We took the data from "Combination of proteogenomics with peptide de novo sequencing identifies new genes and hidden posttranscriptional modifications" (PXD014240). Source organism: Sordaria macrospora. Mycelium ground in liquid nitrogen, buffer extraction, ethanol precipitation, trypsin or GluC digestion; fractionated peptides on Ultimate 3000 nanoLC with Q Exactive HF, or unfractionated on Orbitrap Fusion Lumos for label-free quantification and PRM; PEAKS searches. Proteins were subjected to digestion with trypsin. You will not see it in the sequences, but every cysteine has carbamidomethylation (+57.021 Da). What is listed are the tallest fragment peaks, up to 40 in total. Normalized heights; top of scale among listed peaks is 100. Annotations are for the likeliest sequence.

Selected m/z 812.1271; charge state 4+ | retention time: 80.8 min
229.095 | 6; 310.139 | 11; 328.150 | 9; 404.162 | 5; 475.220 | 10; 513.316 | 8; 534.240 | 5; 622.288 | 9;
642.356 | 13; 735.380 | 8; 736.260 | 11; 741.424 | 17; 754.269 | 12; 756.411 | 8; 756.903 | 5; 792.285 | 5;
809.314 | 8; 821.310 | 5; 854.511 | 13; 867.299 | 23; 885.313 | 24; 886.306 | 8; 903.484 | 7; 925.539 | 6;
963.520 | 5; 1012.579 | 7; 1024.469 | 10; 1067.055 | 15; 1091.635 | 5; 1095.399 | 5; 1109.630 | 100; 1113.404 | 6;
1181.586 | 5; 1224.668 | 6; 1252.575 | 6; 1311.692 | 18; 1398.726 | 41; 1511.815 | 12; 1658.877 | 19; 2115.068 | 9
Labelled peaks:
int PTE-18 310.139
int PTE 328.150
int PTEF 475.220
y4 513.316
int PTEFF 622.288
y5 642.356
b7-18 736.260
y6 741.424
b7 754.269
y14^2+ 756.411
b8-64 821.310
y7 854.511
b8-18 867.299
b8 885.313
y16^2+ 903.484
y8 925.539
y9 1012.579
y19^2+ 1067.055
y10-18 1091.635
b10-18 1095.399
y10 1109.630
b10 1113.404
y11 1224.668
y12 1311.692
y13 1398.726
y14 1511.815
y15 1658.877
y19-18 2115.068
Call: AFM[+15.9949]TDDGMPMPTEFFLSSDPSAIVEHTKK - 95%
Matched intensity: 85%; Cleavages seen: 16 of 28; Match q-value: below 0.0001; Source protein: glutamine--fructose-6-phosphate transaminase (isomerizing) (SMACR_00314, A0A8S9A5X9); Residues whose order the peaks leave open: A1-G7, P9-M10, P11-E13, H26-K29